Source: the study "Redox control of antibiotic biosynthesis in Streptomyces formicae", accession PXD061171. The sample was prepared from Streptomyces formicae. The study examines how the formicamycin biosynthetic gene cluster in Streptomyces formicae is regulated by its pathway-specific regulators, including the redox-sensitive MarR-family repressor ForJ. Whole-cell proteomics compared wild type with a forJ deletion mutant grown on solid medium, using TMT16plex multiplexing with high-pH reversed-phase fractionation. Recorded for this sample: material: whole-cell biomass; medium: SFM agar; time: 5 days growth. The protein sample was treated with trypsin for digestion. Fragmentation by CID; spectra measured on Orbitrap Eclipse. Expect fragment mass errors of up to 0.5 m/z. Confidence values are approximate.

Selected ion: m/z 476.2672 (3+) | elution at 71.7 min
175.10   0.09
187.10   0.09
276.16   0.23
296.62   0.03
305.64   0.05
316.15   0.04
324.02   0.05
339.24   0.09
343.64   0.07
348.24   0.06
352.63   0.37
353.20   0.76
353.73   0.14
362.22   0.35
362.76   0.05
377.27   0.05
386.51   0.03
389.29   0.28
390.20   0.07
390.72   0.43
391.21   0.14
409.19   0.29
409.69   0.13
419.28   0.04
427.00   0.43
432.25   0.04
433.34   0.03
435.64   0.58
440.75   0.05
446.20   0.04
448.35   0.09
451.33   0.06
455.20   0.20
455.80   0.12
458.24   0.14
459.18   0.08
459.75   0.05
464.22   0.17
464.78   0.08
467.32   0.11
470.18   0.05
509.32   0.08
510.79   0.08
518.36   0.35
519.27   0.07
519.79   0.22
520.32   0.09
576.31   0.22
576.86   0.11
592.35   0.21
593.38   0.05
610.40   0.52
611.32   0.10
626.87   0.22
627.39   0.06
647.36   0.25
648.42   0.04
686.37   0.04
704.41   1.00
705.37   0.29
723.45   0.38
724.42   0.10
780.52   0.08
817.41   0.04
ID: (tmtpro)-GFTIGEEITR
Est. probability: 99%
Chemical formula: C57[13C]7H104N14[15N]2O20
Monoisotopic mass: 1425.7788 Da
Precursor mass error: +0.7 ppm
Matched intensity: 62%
Backbone bonds with an ion: 9 of 9
From protein: Putative restriction endonuclease domain-containing protein (KY5_3333c, A0A291Q9G7)
Residues: 196-205
Neutral mass: 1425.780 Da
Residues whose order the peaks leave open: none
Peak labels: 175.10 -> y1, 276.16 -> y2, 352.63 -> y6^2, 362.22 -> b1, 389.29 -> y3, 390.20 -> y3 isotope, 390.72 -> b5^2, 409.19 -> y7^2, 455.20 -> b6^2, 459.75 -> y8^2, 509.32 -> b2, 510.79 -> b7-H2O^2, 518.36 -> y4, 519.27 -> y4 isotope, 519.79 -> b7^2, 576.31 -> b8^2, 592.35 -> b3-H2O, 593.38 -> b3-H2O isotope, 610.40 -> b3, 611.32 -> b3 isotope, 626.87 -> b9^2, 647.36 -> y5, 648.42 -> y5 isotope, 686.37 -> y6-H2O, 704.41 -> y6, 705.37 -> y6 isotope, 723.45 -> b4, 724.42 -> b4 isotope, 780.52 -> b5, 817.41 -> y7